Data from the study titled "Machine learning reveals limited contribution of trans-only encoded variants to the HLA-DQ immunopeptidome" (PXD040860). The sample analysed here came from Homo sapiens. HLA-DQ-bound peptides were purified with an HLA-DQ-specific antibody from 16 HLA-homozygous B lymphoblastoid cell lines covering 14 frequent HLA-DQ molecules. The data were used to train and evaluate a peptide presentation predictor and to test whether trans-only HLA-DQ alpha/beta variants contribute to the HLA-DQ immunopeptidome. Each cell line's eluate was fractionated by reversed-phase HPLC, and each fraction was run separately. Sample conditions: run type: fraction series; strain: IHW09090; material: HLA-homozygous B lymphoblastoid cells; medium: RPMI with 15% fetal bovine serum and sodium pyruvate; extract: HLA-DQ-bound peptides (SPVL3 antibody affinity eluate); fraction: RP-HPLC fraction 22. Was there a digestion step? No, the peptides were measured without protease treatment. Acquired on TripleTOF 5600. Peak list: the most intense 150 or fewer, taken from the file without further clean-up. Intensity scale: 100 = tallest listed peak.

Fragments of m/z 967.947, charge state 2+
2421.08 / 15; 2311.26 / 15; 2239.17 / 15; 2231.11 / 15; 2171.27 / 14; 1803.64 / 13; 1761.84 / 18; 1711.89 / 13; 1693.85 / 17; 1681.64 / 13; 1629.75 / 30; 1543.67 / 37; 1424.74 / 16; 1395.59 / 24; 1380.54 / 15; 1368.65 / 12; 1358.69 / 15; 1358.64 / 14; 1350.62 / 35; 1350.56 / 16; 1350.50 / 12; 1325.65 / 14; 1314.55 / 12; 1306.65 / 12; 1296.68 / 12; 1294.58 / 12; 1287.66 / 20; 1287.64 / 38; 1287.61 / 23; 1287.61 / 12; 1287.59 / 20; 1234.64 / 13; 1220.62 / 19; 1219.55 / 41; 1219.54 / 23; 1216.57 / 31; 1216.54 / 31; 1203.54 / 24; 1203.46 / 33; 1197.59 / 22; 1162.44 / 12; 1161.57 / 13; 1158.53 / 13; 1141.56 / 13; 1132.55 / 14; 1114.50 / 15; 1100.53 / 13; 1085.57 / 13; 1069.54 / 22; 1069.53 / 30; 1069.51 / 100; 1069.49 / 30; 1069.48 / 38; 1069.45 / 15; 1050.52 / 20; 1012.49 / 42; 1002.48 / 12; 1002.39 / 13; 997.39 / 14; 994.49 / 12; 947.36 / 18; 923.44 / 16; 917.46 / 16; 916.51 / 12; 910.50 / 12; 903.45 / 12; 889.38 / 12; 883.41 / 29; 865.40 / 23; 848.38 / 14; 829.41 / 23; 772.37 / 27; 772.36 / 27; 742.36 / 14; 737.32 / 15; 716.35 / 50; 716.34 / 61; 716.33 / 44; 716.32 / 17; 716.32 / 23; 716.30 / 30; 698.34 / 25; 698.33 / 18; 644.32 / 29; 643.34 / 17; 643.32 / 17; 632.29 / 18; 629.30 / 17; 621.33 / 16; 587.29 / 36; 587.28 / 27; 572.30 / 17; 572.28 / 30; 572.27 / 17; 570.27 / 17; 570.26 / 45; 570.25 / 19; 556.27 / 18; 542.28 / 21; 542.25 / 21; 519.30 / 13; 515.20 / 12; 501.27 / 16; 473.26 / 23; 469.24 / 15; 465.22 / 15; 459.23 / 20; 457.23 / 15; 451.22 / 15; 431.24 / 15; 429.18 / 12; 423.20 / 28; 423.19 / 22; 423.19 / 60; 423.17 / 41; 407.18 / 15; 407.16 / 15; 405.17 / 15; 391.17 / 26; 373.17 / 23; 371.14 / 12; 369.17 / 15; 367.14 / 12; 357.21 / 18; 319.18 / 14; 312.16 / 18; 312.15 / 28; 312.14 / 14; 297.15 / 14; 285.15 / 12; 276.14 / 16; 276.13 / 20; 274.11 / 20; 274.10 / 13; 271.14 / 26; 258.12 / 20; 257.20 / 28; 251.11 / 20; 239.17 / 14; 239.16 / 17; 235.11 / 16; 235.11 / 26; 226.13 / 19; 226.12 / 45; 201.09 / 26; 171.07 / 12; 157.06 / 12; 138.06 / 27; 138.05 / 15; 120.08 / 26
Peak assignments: y13 (1219.55), b6 (716.32), b10 (1069.49), b12 (1287.59), b13 (1358.64), y4-H2O (373.17), y9-H2O (848.38), b4-H2O (423.19), b5-H2O (570.26), immonium F (120.08)
Candidate: EPVDFQPQAGFAAEGVESG (highly likely)
Chemical formula: C85H123N21O31
Matched intensity: 9%
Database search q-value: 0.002
Protein match: CXXC motif containing zinc binding protein (CZIB, Q9NWV4)
Protein positions: 106-124
Species: Homo sapiens
Precursor neutral mass: 1933.879 Da
Residues the ladder does not order: E1-Q6, P7-G10, F11-A12, E14-G19